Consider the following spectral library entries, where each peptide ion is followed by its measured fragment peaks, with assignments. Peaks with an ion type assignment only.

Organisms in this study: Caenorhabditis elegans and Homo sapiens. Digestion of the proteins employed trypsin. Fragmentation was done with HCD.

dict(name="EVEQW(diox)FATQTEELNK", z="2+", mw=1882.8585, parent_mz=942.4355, peakList=[
    (120.081, 212, "imm F"),
    (129.102, 533, "y1-H2O"),
    (130.086, 220, "y1-NH3"),
    (147.113, 308, "y1"),
    (201.123, 999, "a2"),
    (211.108, 459, "b2-H2O"),
    (229.118, 491, "b2"),
    (230.113, 159, "int. TQ"),
    (240.098, 777, "int. EQ-H2O"),
    (258.108, 422, "int. EQ"),
    (261.155, 627, "y2"),
    (340.150, 306, "b3-H2O"),
    (347.135, 260, "int. QW(diox)"),
    (357.177, 224, "int. VEQ"),
    (358.160, 149, "b3"),
    (360.140, 129, "int. TEE"),
    (374.239, 514, "y3"),
    (458.166, 381, "int. EQW(diox)-H2O"),
    (468.208, 192, "b4-H2O"),
    (476.178, 190, "int. EQW(diox)"),
    (503.283, 414, "y4"),
    (632.324, 252, "y5"),
    (686.277, 219, "b5-H2O"),
    (733.372, 421, "y6"),
    (844.408, 194, "y7-NH3"),
    (861.431, 275, "y7"),
    (962.477, 705, "y8"),
    (1033.514, 876, "y9"),
    (1180.583, 558, "y10"),
    (1381.634, 169, "y11-NH3"),
    (1398.653, 179, "y11")
])
Chance of being right: 90%